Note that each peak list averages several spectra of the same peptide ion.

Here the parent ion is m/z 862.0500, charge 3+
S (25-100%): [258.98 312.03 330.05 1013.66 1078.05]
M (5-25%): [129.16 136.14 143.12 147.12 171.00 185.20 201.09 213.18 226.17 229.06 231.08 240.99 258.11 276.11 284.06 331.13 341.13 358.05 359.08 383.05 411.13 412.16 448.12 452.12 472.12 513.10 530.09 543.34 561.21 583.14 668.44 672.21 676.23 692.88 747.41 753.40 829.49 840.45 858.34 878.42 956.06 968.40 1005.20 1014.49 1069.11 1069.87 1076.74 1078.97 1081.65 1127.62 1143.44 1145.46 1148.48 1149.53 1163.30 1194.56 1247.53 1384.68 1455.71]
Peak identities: 147.12 [y1], 276.11 [y2], 448.12 [y4], 561.21 [y5], 747.41 [y7], 1148.48 [y11], 1247.53 [y12], 1384.68 [y13], 692.88 [y13(2+)], 1455.71 [y14], 1013.66 [y19(2+)], 258.98 [b2], 330.05 [b3], 1069.11 [b20(2+)], 258.11 [y2-H2O], 672.21 [y6-H2O], 240.99 [b2-H2O], 312.03 [b3-H2O], 411.13 [b4-H2O], 753.40 [b14-H2O(2+)], 231.08 [a2], 1149.53 [y11 M+1]
Best hit: EEAVEPQ[+0.9840]DMVAHVSEANGELGDEK (probable, 95%)
Formula: C106H166N28O45S; Monoisotopic mass: 2583.1283 Da; Share of listed intensity explained: 48%; Bonds covered: 12 of 23; Residues the ladder does not order: V4-E5, P6-V10, S14-N17, G18-E19, G21-D22

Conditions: Species: Zea mays. Method used for fragmentation: HCD. Fragment tolerance: 0.5 m/z.